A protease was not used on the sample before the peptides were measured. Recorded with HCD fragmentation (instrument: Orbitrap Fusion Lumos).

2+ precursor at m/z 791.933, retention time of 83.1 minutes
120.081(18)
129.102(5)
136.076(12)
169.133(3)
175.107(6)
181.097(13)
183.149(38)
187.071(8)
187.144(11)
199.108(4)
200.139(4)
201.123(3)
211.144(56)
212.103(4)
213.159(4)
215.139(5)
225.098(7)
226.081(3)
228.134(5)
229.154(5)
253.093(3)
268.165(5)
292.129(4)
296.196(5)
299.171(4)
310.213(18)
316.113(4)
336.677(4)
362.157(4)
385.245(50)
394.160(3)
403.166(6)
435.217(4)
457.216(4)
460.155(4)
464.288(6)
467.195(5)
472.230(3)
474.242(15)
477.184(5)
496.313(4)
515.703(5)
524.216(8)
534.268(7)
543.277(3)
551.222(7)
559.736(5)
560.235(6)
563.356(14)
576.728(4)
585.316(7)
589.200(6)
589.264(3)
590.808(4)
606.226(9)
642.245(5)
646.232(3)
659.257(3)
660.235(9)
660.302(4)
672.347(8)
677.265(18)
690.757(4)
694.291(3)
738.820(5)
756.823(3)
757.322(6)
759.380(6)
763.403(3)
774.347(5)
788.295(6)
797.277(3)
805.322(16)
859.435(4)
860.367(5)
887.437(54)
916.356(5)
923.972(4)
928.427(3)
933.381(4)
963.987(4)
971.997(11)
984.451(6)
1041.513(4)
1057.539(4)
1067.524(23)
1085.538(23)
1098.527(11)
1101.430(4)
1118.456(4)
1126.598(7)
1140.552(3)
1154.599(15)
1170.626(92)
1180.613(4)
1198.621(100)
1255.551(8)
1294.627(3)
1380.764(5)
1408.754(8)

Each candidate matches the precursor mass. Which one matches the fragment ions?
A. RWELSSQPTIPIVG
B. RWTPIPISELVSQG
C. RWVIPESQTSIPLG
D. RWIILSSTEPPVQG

It's A: RWELSSQPTIPIVG. b and y ions matched in the spectrum: 11 for A, 0 for B, 0 for C and 0 for D.

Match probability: 99%
Marked peaks: 175.11 = y2, 385.25 = y4, 472.23 = b3, 585.32 = b4, 672.35 = b5, 759.38 = b6, 887.44 = b7, 1085.54 = b9, 543.28 = b9²⁺, 1198.62 = b10, 1408.75 = b12, 435.22 = b7-H2O²⁺, 1067.52 = b9-H2O, 534.27 = b9-H2O²⁺, 1180.61 = b10-H2O, 590.81 = b10-H2O²⁺, 1057.54 = a9, 1170.63 = a10, 1380.76 = a12, 310.21 = int(PIV)